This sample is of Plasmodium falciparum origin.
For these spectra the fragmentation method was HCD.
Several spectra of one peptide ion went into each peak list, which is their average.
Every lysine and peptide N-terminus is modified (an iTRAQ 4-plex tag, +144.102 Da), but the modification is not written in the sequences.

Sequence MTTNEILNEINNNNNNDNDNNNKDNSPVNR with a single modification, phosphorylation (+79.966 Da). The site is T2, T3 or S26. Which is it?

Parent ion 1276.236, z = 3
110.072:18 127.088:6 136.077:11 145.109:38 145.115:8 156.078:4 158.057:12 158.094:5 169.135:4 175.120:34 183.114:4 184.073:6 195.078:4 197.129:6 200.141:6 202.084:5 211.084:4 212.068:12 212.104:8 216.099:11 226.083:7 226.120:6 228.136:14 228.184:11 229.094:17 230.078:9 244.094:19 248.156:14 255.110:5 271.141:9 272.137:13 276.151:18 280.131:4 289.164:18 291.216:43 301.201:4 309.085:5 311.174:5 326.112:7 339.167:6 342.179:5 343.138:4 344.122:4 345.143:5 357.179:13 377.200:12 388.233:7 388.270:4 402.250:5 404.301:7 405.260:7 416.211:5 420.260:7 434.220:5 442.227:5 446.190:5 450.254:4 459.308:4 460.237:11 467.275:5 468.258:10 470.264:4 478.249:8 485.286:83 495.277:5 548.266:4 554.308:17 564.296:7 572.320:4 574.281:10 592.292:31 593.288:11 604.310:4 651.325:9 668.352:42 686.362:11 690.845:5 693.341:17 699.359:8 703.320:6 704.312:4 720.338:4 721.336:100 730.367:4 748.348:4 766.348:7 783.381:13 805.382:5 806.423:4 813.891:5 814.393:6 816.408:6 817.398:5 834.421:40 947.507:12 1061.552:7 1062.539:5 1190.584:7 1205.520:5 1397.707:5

The residue carrying it is S26: MTTNEILNEINNNNNNDNDNNNKDNS(+79.97)PVNR. Ion evidence (b4 at 592.292, b5 at 721.336 and b6 at 834.421) fits S26, not T3. A modification at S26 accounts for b4 at 592.292, b5 at 721.336 and b6 at 834.421, whereas one at T2 does not.

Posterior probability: 0.99
Ion assignments: 145.109 intact tag, 158.094 y1-17, 169.135 PV-28 internal, 175.120 y1, 197.129 PV internal, 200.141 LN-28 internal, 202.084 ND-28 internal, 216.099 TN internal, 226.083 NE-18 internal, 228.136 LN internal, 229.094 NN internal, 230.078 ND internal, 244.094 NE internal, 248.156 a1, 272.137 y2-17, 276.151 b1, 289.164 y2, 311.174 PVN internal, 339.167 NEI-18 internal, 342.179 INN internal, 343.138 NNN internal, 344.122 NND internal, 345.143 TNE internal, 357.179 NEI internal, 377.200 b2, 388.233 y3, 446.190 TTNE internal, 450.254 a3, 460.237 b3-18, 467.275 y4-18, 468.258 y4-17, 470.264 NEIL internal, 478.249 b3, 485.286 y4, 554.308 y5-98, 564.296 a4, 574.281 b4-18, 592.292 b4, 593.288 b4 isotope, 668.352 y6-98, 693.341 a5, 699.359 y11-98^2+, 703.320 b5-18, 704.312 b5-17, 721.336 b5, 748.348 y11^2+, 783.381 y7-98, 806.423 a6, 813.891 y13-98^2+, 814.393 y13-98^2+ isotope, 816.408 b6-18, 817.398 b6-17, 834.421 b6, 947.507 b7, 1061.552 b8, 1062.539 b8 isotope, 1190.584 b9, 1397.707 y11-98